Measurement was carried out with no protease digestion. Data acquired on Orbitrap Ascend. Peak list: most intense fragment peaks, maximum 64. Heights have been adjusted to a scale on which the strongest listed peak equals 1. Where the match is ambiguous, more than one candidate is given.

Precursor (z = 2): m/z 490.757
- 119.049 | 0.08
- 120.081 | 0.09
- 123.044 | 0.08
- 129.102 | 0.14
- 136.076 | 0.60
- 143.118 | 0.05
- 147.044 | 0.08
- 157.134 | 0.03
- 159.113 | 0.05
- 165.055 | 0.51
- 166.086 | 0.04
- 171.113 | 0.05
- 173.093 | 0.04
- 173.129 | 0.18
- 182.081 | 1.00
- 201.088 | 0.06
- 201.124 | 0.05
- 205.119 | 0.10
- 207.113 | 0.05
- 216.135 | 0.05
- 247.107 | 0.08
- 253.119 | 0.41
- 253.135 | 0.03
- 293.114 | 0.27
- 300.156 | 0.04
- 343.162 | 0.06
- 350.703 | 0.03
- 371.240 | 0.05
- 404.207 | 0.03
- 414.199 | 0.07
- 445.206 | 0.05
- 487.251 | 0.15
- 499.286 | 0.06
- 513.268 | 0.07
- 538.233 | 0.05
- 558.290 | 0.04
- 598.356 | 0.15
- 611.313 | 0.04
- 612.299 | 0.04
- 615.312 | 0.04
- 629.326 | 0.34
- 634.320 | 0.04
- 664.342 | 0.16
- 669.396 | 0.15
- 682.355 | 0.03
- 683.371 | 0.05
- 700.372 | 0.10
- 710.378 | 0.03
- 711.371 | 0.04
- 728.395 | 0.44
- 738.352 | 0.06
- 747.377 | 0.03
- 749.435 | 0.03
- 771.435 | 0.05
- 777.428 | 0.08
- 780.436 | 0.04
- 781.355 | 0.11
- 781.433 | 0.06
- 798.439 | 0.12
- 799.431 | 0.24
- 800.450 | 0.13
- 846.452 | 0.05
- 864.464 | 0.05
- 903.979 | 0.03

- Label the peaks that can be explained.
  136.076 is Y immonium; 143.118 is internal AV-CO; 171.113 is internal AV; 182.081 is y1; 216.135 is b2; 253.119 is y2; 300.156 is internal DLA; 343.162 is internal NDL; 414.199 is internal NDLA; 445.206 is b4; 558.290 is b5; 611.313 is b6-H2O; 612.299 is b6-NH3; 629.326 is b6; 710.378 is b7-H2O; 711.371 is b7-NH3; 728.395 is b7; 771.435 is a8; 799.431 is b8

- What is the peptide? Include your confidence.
  SKNDLAVAY
Probability correct: 98%

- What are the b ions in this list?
  b2, b4, b5, b6, b7 and b8.

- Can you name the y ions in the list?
  y1 and y2.